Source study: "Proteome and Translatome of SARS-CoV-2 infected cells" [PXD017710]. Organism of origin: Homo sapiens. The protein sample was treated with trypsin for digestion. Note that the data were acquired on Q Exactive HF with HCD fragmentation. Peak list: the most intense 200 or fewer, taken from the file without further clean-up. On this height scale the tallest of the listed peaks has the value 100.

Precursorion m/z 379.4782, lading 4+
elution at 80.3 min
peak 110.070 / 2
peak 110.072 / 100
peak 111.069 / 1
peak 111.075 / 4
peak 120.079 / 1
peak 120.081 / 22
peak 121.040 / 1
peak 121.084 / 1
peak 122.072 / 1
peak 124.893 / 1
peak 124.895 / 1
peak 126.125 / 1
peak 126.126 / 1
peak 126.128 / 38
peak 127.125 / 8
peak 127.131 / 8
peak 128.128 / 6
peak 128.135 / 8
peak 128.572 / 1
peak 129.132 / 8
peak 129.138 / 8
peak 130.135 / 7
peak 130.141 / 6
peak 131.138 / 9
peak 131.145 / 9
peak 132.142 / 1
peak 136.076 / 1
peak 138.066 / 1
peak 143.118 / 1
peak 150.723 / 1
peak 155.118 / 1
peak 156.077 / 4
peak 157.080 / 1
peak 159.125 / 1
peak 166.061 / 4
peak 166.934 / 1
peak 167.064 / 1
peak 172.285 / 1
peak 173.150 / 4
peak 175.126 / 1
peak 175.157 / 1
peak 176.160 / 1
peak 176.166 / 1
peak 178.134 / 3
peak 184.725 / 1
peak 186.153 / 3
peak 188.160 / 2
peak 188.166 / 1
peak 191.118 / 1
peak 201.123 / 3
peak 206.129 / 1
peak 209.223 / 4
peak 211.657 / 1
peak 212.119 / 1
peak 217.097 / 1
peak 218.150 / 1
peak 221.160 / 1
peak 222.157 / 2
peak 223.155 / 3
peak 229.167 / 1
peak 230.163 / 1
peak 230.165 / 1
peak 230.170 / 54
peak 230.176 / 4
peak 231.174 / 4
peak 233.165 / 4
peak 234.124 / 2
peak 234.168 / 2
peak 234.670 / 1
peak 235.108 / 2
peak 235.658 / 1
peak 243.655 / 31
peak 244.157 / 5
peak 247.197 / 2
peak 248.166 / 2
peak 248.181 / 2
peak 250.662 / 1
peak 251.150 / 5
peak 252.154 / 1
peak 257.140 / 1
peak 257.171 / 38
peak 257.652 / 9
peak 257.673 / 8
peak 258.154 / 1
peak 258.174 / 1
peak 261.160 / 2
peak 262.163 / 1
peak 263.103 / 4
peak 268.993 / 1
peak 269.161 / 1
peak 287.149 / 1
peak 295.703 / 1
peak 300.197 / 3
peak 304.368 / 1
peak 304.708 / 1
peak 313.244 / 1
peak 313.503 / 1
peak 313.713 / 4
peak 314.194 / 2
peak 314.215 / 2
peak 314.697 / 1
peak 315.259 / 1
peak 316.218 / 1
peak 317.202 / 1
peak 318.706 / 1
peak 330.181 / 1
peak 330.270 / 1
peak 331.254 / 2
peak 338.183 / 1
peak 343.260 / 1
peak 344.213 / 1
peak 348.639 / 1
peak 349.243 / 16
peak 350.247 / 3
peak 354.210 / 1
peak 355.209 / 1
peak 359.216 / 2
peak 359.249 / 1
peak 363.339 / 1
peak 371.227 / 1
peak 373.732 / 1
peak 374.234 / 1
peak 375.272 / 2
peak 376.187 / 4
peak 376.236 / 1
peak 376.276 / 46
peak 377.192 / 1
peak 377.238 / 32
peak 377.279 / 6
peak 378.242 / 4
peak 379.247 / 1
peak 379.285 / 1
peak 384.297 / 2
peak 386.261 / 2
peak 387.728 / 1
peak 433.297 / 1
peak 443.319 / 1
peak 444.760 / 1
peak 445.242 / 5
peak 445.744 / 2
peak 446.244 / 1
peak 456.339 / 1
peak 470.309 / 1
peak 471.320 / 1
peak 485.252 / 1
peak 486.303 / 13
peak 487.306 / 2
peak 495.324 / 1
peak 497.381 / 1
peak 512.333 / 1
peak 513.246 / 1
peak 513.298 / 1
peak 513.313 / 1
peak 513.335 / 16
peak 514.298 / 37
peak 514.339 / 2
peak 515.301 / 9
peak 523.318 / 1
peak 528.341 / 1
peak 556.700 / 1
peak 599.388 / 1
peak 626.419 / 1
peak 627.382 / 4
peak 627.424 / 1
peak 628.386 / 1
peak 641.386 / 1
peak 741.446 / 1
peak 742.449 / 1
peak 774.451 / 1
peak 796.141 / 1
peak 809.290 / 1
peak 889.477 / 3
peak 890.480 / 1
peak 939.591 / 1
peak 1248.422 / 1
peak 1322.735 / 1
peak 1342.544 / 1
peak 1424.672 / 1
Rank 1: [TMT6plex]-FHLFDIHK[TMT6plex]
Conf.: 99%
Alternative assignments: -
Elemental formula: C68[13C]8H113N15[15N]2O15
Theoretical neutral mass: 1513.8811 Da
Matched intensity: 81%
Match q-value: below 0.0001
Protein: Protein O-mannose kinase (POMK, Q9H5K3)
Residues: 304-311
Annotation:
110.072 Imm-H
111.075 Imm-H 13C
120.081 Imm-F
121.084 Imm-F 13C
126.125 tag reporter
126.126 tag reporter
126.128 tag reporter
127.125 tag reporter
127.131 tag reporter
128.128 tag reporter
128.135 tag reporter
129.132 tag reporter
129.138 tag reporter
130.135 tag reporter
130.141 tag reporter
131.138 tag reporter
131.145 tag reporter
132.142 tag reporter 13C
223.155 internal HL-CO
230.170 cleaved tag
231.174 cleaved tag 13C
233.165 internal LF-CO
235.108 internal FD-CO
251.150 internal HL
252.154 internal HL 13C
257.171 y(2)++
257.652 b(2)++
257.673 y(2)++ 13C
258.154 b(2)++ 13C
258.174 y(2)++ 13C2
261.160 internal LF
262.163 internal LF 13C
263.103 internal FD
313.713 y(3)++
314.194 b(3)++
314.215 y(3)++ 13C
314.697 b(3)++ 13C
349.243 a(1)
350.247 a(1) 13C
359.249 y(1)-NH3
371.227 y(4)++
376.187 internal LFD
376.276 y(1)
377.192 internal LFD 13C
377.238 b(1)
377.279 y(1) 13C
378.242 b(1) 13C
379.247 b(1) 13C2
387.728 b(4)++
444.760 y(5)++
445.242 b(5)++
445.744 b(5)++ 13C
446.244 b(5)++ 13C2
486.303 a(2)
487.306 a(2) 13C
495.324 y(2)-H2O
513.246 internal HLFD
513.335 y(2)
514.298 b(2)
514.339 y(2) 13C
515.301 b(2) 13C
599.388 a(3)
626.419 y(3)
627.382 b(3)
627.424 y(3) 13C
628.386 b(3) 13C
741.446 y(4)
742.449 y(4) 13C
774.451 b(4)
889.477 b(5)
890.480 b(5) 13C